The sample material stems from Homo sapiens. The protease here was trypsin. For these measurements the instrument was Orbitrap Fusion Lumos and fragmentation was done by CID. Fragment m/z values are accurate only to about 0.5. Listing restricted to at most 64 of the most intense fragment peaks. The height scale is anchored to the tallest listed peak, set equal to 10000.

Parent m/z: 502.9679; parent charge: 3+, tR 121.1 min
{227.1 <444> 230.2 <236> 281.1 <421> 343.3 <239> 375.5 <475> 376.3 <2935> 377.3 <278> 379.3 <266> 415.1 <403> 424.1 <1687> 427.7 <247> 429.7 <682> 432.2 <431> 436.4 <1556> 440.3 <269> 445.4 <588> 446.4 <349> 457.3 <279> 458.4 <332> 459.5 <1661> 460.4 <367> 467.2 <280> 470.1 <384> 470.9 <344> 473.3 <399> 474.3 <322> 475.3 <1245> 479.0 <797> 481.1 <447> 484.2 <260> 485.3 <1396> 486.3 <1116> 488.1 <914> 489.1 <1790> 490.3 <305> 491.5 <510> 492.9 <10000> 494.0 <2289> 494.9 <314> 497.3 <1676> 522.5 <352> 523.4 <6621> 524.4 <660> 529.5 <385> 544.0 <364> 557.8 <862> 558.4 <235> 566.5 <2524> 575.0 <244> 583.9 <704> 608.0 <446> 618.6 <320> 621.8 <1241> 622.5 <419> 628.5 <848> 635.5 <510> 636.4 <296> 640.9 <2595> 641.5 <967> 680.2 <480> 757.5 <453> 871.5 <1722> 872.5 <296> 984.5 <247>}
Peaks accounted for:
* 376.3 = y1+ +K(+229.16)
* 523.4 = y2+ +F
* 440.3 = y5++ +ENL
* 575.0 = y8++ +GIV
* 529.5 = b3+ +(+229.16)-EGI
* 628.5 = b4+ +V
* 757.5 = b5+ +E
* 871.5 = b6+ +N
* 436.4 = b6++
* 984.5 = b7+ +L
* 492.9 = b7++
* 497.3 = p-H2O+++
* 377.3 = y1+ isotope
* 524.4 = y2+ isotope
* 872.5 = b6+ isotope
Candidate sequences:
- (+229.16)-EGIVENLFK(+229.16), probability 99%
Elemental formula: C64[13C]8H117N13[15N]2O19 | Theoretical neutral mass: 1505.8859 Da | Precursor error: -2.7 ppm | Share of listed intensity explained: 45% | Cleavages seen: 7 of 8 | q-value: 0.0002